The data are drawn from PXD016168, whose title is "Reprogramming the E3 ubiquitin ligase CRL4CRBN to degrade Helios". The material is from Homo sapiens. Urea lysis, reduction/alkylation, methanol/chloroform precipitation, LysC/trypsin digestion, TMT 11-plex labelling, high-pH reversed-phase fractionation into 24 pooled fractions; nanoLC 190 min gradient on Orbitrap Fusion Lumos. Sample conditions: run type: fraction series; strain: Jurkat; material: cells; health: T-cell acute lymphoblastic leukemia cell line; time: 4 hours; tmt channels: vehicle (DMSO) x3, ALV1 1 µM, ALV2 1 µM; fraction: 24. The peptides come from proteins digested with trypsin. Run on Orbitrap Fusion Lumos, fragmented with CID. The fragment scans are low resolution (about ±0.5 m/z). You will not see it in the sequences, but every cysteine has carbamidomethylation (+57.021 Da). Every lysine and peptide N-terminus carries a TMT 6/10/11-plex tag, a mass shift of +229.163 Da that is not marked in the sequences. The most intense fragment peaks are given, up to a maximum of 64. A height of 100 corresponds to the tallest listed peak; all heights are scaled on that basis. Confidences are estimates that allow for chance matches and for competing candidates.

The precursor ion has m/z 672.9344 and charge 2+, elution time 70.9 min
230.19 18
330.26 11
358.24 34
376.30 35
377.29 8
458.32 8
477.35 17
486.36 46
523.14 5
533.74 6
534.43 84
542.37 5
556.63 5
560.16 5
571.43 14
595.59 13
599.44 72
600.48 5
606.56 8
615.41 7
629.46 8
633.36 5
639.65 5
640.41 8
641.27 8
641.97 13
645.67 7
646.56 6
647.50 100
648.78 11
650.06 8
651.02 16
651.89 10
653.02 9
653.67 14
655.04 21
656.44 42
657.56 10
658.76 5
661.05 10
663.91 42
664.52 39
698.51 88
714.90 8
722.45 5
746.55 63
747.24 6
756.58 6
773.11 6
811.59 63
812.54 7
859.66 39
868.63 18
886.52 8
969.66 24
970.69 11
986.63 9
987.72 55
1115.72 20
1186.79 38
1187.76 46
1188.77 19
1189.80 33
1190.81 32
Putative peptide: QQLVLGTK
Est. probability: 99%
Alternative assignments: none
Calculated mass: 1343.8542 Da
Precursor error: +0.0 ppm
Matched intensity: 60%
Bond coverage: 7 of 7
From protein: Breast cancer type 2 susceptibility protein (BRCA2, P51587)
Protein's organism: Homo sapiens
Precursor neutral mass: 1343.854 Da
Assigned peaks:
647.50: y4
698.51: b4
534.43: y3
599.44: b3
746.55: y5
811.59: b5
987.72: y7
486.36: b2
663.91: precursor-H2O^2+
859.66: y6
376.30: y1
358.24: b1
969.66: b7
868.63: b6
477.35: y2
571.43: a3
330.26: a1
629.46: y4-H2O
377.29: y1 13C
458.32: a2
812.54: b5 13C
600.48: b3 13C